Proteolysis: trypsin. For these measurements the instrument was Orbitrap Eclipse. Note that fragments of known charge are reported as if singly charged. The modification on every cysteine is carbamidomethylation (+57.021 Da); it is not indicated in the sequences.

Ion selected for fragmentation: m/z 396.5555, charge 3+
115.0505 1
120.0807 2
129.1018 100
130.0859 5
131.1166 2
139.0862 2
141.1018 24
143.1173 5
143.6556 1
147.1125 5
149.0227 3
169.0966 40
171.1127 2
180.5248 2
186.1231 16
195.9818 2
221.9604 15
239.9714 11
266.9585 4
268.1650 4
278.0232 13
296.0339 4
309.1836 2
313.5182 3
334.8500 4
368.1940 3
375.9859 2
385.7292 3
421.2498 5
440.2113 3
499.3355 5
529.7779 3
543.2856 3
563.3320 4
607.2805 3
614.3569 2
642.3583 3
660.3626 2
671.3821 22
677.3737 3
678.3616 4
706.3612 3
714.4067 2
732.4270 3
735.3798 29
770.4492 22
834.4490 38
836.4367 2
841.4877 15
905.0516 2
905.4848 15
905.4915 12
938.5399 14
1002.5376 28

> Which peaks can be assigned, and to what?
129.1018 [y1-H2O], 130.0859 [y1-NH3], 147.1125 [y1], 169.0966 [b2-NH3], 186.1231 [b2], 268.1650 [int(PAV)], 334.8500 [y9 3+], 368.1940 [y6 2+], 440.2113 [int(PAVGD)], 499.3355 [y4-CH4SO], 563.3320 [y4], 614.3569 [y5-CH4SO], 671.3821 [y6-CH4SO], 678.3616 [y5], 735.3798 [y6], 770.4492 [y7-CH4SO], 834.4490 [y7], 841.4877 [y8-CH4SO], 905.4848 [y8], 938.5399 [y9-CH4SO], 1002.5376 [y9]

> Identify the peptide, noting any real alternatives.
{"GKPAVGDM(ox)LRK": 0.99}